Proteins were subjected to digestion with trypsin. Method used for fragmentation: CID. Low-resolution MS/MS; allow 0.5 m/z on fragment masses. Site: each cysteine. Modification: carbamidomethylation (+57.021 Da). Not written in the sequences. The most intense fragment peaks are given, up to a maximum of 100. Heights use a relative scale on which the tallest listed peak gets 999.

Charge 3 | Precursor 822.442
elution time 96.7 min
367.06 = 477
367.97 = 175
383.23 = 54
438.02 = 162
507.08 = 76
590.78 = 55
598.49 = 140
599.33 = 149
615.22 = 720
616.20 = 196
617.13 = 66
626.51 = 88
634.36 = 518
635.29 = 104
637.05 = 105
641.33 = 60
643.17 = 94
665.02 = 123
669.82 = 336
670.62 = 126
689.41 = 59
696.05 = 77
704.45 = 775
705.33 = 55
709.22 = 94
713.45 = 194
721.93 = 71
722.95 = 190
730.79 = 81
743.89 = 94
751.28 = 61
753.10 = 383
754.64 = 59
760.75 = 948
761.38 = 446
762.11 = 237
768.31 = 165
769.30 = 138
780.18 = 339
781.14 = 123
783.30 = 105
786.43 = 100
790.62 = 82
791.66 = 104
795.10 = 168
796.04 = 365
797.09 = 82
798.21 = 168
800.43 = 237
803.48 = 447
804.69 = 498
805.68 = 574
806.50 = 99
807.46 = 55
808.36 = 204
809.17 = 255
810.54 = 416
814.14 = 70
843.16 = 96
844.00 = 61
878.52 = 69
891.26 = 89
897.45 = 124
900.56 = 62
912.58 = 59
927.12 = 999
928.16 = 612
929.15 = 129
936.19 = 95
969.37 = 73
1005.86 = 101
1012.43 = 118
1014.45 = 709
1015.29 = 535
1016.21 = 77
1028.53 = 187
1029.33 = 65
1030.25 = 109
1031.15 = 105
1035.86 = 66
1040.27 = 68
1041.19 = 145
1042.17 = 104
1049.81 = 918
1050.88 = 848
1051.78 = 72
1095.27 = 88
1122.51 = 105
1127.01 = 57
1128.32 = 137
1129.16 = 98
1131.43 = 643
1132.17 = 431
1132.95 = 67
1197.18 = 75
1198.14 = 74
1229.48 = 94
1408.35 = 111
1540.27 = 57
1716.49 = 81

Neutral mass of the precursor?
2464.304 Da; that is (m/z − 1.00728) times 3.

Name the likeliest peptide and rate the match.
{"IGLVQQEPALFAASIFDNIAYGK": 0.99}

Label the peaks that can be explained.
367.06: y3, 438.02: y4, 665.02: y6, 780.18: y7, 927.12: y8, 1040.27: y9, 709.22: y13++, 383.23: b4, 768.31: b7, 936.19: b9, 634.36: b12++, 669.82: b13++, 713.45: b14++, 1014.45: b19++, 1049.81: b20++, 1131.43: b21++, 751.28: b7-NH3, 704.45: b14-H2O++, 760.75: b15-H2O++, 1122.51: b21-H2O++, 781.14: y7 isotope, 928.16: y8 isotope

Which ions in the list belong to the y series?
y3, y4, y6, y7, y8, y9 and y13.

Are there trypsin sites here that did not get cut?
Missed cleavages: none.